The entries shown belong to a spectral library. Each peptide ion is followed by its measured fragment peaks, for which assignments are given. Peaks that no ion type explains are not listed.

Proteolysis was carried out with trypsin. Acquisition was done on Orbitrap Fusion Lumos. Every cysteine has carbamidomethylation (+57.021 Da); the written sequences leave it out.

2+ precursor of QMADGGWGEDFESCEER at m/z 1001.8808
#1 158.092:0.03 [y1-NH3]
#2 159.091:0.25 [Imm-W]
#3 175.119:0.22 [y1]
#4 187.071:0.04 [int. AD]
#5 232.111:0.16 [a2]
#6 242.096:0.12 [b2-H2O]
#7 243.078:0.07 [b2-NH3]
#8 260.106:0.13 [b2]
#9 301.113:0.07 [int. ADGG]
#10 304.161:0.19 [y2]
#11 313.132:0.09 [b3-H2O]
#12 314.116:0.10 [b3-NH3]
#13 331.143:0.10 [b3]
#14 428.159:0.14 [b4-H2O]
#15 429.147:0.08 [b4-NH3]
#16 433.204:0.08 [y3]
#17 485.182:0.03 [b5-H2O]
#18 486.165:0.09 [b5-NH3]
#19 488.175:0.03 [int. WGED]
#20 542.200:0.04 [b6-H2O]
#21 543.188:0.13 [b6-NH3]
#22 593.234:0.11 [y4]
#23 663.241:0.04 [y5-NH3]
#24 680.265:0.47 [y5]
#25 729.265:0.06 [b7-NH3]
#26 786.286:0.07 [b8-NH3]
#27 791.296:0.05 [y6-H2O]
#28 809.308:0.21 [y6]
#29 956.375:0.64 [y7]
#30 1029.366:0.05 [b10-H2O]
#31 1071.402:0.39 [y8]
#32 1182.444:0.04 [y9-H2O]
#33 1200.442:0.19 [y9]
#34 1239.462:0.05 [y10-H2O]
#35 1240.450:0.05 [y10-NH3]
#36 1257.465:1.00 [y10]
#37 1443.549:0.19 [y11]
#38 1500.569:0.10 [y12]
#39 1557.588:0.32 [y13]
#40 1672.610:0.05 [y14]
#41 1743.664:0.06 [y15]
Certainty: near certain, 99%

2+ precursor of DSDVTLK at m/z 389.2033
#1 129.102:0.58 [y1-H2O]
#2 130.086:0.43 [y1-NH3]
#3 147.113:0.83 [y1]
#4 175.071:1.00 [a2]
#5 185.055:0.31 [b2-H2O]
#6 187.107:0.30 [int. DV-CO]
#7 187.144:0.19 [int. TL-CO]
#8 203.065:0.28 [b2]
#9 215.104:0.11 [int. DV]
#10 215.138:0.13 [int. TL]
#11 260.195:0.60 [y2]
#12 298.138:0.25 [int. DVT-H2O]
#13 300.083:0.17 [b3-H2O]
#14 316.149:0.29 [int. DVT]
#15 361.243:0.58 [y3]
#16 460.315:0.35 [y4]
#17 575.340:0.54 [y5]
#18 662.368:0.17 [y6]
Certainty: near certain, 99%

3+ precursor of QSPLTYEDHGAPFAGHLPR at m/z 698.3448
#1 110.071:0.24 [Imm-H]
#2 136.075:0.05 [Imm-Y]
#3 175.119:0.03 [y1]
#4 183.149:0.11 [int. PL-CO]
#5 188.103:0.11 [a2]
#6 198.087:0.15 [b2-H2O]
#7 199.070:0.04 [b2-NH3]
#8 211.144:0.08 [int. PL]
#9 216.097:0.09 [b2]
#10 223.155:0.17 [int. HL-CO]
#11 251.150:0.22 [int. HL]
#12 272.172:0.10 [y2]
#13 294.181:0.04 [int. PLT-H2O]
#14 296.123:0.11 [b3-NH3]
#15 312.190:0.05 [int. PLT]
#16 325.691:0.03 [y6 2+]
#17 385.254:0.05 [y3]
#18 510.256:0.03 [b5-NH3]
#19 522.308:0.05 [y4]
#20 527.232:0.04 [b9-H2O 2+]
#21 579.336:0.11 [y5]
#22 637.817:0.03 [y12 2+]
#23 650.371:0.09 [y6]
#24 692.334:0.04 [precursor-H2O 3+]
#25 719.318:0.04 [int. PLTYED]
#26 783.868:0.10 [y14 2+]
#27 797.434:0.11 [y7]
#28 894.492:1.00 [y8]
#29 916.392:0.03 [b8-H2O]
#30 930.457:0.04 [y17-H2O 2+]
#31 965.524:0.11 [y9]
#32 1022.547:0.38 [y10]
#33 1110.482:0.12 [b10-H2O]
#34 1159.611:0.26 [y11]
#35 1181.516:0.09 [b11-H2O]
#36 1182.503:0.03 [b11-NH3]
#37 1403.675:0.09 [y13]
#38 1649.764:0.06 [y15-H2O]
#39 1667.787:0.44 [y15]
#40 1780.874:0.18 [y16]
#41 1877.927:0.63 [y17]
Certainty: near certain, 99%